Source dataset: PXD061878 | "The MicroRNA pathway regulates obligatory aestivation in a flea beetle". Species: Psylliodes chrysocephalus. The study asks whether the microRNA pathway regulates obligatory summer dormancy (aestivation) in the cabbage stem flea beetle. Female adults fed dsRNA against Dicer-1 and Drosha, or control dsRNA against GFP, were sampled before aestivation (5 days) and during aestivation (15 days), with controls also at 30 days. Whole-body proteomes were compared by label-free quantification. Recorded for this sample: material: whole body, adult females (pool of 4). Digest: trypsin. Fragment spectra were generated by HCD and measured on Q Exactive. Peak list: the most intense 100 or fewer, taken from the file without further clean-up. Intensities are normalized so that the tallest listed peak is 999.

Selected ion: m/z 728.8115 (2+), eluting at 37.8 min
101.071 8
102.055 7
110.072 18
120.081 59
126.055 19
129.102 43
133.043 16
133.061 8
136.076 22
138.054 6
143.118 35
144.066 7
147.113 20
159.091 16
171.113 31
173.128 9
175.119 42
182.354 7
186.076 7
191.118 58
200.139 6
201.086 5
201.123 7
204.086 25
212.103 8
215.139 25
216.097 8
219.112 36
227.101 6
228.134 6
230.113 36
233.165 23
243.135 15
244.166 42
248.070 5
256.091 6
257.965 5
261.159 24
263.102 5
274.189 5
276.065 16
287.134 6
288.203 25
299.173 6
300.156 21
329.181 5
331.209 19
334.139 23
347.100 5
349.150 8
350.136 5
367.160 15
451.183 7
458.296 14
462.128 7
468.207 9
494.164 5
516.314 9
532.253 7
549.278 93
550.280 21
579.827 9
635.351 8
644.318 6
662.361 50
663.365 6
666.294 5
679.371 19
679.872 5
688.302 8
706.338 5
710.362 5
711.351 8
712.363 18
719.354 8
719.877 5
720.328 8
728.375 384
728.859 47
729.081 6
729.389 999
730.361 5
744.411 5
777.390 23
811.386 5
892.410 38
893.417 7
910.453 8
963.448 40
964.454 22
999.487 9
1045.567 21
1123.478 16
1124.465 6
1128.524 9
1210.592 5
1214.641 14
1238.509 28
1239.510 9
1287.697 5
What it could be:
- AFDC(cam)ADDLPNYR, probability 0.99
Modified residues: carbamidomethylation on C4 | Monoisotopic mass: 1455.6089 Da | Intensity explained: 21% | Bond coverage: 8 of 11 | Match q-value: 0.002 | Source protein: Chitin-binding type-2 domain-containing protein (PSYICH_LOCUS1062, A0A9P0G5L7) | Residues: 27-38 | Protein's organism: Psylliodes chrysocephalus | Precursor neutral mass: 1455.608 Da | Peptide ends: one end was not made by the enzyme | Residues the ladder does not order: A1-F2, P9-Y11
Annotation:
549.278  y4
120.081  immonium F
191.118  a2
662.361  y5
175.119  y1
963.448  y8
892.410  y7
219.112  b2
1238.509  y10
334.139  b3
777.390  y6
136.076  immonium Y
964.454  y8 13C
550.280  y4 13C
1123.478  y9
133.043  immonium C(cam)
1239.510  y10 13C
893.417  y7 13C
462.128  internal-DC(cam)AD
532.253  y4-NH3
663.365  y5 13C
347.100  internal-DC(cam)A
494.164  b4